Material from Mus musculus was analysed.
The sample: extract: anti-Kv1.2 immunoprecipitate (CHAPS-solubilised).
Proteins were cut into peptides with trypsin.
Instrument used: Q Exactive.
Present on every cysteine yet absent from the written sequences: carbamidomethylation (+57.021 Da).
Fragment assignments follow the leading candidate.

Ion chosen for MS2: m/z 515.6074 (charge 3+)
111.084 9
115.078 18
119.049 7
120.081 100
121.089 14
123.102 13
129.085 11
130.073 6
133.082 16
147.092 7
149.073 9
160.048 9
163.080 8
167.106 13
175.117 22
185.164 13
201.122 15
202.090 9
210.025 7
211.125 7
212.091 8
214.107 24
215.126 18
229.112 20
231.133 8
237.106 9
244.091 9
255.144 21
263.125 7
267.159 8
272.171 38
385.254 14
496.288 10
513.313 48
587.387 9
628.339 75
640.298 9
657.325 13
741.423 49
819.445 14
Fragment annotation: imm(F) (120.081), y(5) (628.339), y(6) (741.423), y(4) (513.313), y(2) (272.171), y(1) (175.117), y(2)-NH3 (255.144), a(2) (201.122), y(3) (385.254), b(6) (657.325), y(4)-NH3 (496.288), int. DQ (244.091), b(6)-NH3 (640.298)
Sequence: LDLSNNFLDQLPR - 99%
PTMs: none; Chemical formula: C68H109N19O22; Precursor error: +0.6 ppm; Share of listed intensity explained: 58%; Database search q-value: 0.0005; From protein: Leucine-rich repeat and transmembrane domain-containing protein 2 (Lrtm2, Q8BGX3); Species: Mus musculus; Residues the ladder does not order: L1-N6